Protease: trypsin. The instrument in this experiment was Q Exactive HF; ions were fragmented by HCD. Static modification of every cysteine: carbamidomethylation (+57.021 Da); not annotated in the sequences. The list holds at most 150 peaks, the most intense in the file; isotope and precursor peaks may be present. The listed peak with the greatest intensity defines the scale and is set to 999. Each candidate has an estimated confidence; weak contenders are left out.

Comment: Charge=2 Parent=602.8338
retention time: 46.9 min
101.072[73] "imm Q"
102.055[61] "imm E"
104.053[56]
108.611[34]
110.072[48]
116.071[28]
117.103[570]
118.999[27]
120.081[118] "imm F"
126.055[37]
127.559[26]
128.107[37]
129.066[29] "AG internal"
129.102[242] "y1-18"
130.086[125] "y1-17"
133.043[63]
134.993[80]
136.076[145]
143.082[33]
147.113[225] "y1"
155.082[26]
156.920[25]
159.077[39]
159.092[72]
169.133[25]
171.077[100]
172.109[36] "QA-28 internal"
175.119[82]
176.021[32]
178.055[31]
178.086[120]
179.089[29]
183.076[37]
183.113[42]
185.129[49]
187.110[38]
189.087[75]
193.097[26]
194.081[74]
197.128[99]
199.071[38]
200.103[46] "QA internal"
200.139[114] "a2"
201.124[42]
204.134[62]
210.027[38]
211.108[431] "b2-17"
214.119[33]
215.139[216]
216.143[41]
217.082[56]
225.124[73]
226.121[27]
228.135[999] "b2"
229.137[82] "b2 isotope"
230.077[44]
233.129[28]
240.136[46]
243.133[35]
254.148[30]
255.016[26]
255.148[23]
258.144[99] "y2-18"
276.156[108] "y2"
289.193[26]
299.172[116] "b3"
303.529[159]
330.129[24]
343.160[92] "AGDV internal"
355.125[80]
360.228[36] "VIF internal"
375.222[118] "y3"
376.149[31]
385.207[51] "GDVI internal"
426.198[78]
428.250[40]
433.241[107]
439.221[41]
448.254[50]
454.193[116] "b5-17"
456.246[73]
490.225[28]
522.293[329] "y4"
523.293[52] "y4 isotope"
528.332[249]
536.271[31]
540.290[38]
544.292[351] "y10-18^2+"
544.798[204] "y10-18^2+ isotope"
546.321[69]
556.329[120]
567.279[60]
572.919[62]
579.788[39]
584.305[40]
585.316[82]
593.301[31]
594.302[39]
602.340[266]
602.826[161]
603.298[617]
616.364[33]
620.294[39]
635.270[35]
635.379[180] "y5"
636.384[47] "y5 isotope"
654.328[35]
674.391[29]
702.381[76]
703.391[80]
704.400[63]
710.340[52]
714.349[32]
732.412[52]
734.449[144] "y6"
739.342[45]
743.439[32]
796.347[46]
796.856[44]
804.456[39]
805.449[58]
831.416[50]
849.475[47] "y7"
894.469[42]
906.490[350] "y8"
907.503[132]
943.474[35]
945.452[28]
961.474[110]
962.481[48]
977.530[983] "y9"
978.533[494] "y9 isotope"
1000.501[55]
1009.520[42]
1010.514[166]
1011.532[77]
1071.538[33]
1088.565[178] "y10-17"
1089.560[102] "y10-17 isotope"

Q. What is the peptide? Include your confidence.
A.
1. VQAGDVIFVEK (confident, 99%)

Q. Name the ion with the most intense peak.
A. m/z 228.135 corresponds to b2, i.e. the first 2 residues (VQ), charge 1+.